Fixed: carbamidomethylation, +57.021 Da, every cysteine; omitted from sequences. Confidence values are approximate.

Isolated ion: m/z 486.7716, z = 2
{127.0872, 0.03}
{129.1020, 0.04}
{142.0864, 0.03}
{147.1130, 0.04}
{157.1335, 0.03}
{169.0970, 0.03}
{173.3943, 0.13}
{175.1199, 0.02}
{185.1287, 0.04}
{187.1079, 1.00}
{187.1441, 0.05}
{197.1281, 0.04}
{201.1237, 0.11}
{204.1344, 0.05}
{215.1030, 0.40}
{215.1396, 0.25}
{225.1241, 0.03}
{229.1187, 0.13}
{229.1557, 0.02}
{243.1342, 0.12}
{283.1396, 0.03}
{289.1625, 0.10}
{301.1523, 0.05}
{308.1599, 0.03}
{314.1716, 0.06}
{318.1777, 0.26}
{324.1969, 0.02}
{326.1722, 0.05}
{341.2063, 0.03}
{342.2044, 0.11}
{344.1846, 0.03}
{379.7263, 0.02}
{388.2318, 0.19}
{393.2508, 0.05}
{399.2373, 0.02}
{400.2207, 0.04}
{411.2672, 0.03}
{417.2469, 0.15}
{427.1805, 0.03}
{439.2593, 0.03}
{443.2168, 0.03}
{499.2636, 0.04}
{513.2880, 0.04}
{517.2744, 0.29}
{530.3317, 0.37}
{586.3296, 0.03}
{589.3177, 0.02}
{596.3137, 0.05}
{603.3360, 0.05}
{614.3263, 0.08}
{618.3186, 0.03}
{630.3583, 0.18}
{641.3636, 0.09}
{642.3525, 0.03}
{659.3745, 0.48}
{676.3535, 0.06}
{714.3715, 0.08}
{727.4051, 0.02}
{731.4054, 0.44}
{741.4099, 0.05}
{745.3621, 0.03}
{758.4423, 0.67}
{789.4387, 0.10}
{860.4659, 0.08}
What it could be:
1. DVVELVNGK - 99%
Molecular formula: C42H73N11O15; Calculated monoisotopic mass: 971.5288 Da; Explained intensity: 63%; Bond coverage: 7 of 8; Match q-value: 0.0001; Protein match: Outer membrane protein assembly factor BamB (FEAC_29150, A0A0D8FPZ5); Residues: 130-138; Taxon: Ferrimicrobium acidiphilum; Precursor neutral mass: 971.529 Da; Stretches of unproven order: D1-V2
Assignments: 129.1020 y1-H2O | 147.1130 y1 | 187.1079 a2 | 201.1237 VE-CO internal | 204.1344 y2 | 215.1030 b2 | 215.1396 EL-CO internal | 225.1241 EL-H2O internal | 229.1187 VE internal | 243.1342 EL internal | 301.1523 y3-NH3 | 314.1716 b3 | 318.1777 y3 | 342.2044 VEL internal | 379.7263 y7^2 | 399.2373 y4-H2O | 400.2207 y4-NH3 | 417.2469 y4 | 443.2168 b4 | 530.3317 y5 | 641.3636 y6-H2O | 642.3525 y6-NH3 | 659.3745 y6 | 741.4099 y7-NH3 | 758.4423 y7
Another precursor seems to contribute: IALSAEELK (2+), giving 185.1287 b2 | 589.3177 y5 | 676.3535 y6 | 714.3715 b7 | 789.4387 y7

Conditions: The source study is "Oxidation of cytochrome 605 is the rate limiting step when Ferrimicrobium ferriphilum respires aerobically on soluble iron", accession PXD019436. The biological source of the sample is Ferrimicrobium acidiphilum DSM 19497. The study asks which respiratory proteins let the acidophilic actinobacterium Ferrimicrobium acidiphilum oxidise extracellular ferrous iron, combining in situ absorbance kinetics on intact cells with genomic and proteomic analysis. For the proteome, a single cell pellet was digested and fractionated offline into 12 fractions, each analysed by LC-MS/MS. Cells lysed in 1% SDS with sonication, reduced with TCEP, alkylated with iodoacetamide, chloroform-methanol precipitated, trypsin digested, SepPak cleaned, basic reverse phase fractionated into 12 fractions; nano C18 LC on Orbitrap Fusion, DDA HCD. Recorded for this sample: run type: fraction series; strain: DSM 19497; material: cells; fraction: basic reverse phase fraction 06. Proteolysis: trypsin. Instrument used: Orbitrap Fusion. Fragmentation used: HCD.